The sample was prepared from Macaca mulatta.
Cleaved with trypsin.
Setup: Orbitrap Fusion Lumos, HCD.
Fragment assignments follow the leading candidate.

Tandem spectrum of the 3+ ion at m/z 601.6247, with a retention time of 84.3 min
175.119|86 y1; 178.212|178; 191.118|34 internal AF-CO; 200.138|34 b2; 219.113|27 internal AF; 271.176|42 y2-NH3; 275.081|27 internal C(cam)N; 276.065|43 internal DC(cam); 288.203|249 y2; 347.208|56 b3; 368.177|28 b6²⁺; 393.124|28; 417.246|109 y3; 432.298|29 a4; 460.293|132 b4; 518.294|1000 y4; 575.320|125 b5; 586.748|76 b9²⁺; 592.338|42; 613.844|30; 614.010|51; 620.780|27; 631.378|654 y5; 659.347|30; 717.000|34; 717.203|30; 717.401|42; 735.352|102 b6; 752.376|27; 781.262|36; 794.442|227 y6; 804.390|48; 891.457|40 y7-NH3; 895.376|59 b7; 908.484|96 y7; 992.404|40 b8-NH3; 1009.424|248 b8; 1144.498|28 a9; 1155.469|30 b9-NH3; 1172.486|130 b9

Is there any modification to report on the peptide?
Yep: carbamidomethylation on C6 and carbamidomethylation on C7.

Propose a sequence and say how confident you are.
KAFLDC(cam)C(cam)NYITELR [0.99]

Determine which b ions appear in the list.
b2, b3, b4, b5, b6, b7, b8 and b9.

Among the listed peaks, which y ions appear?
y1, y2, y3, y4, y5, y6 and y7.

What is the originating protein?
Complement C3 (C3, H9EXI6), residues 722 to 735; the same sequence is also encoded elsewhere (other genes: 1).

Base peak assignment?
The ion y4 accounts for m/z 518.294: the last 4 residues (TELR), charge 1+.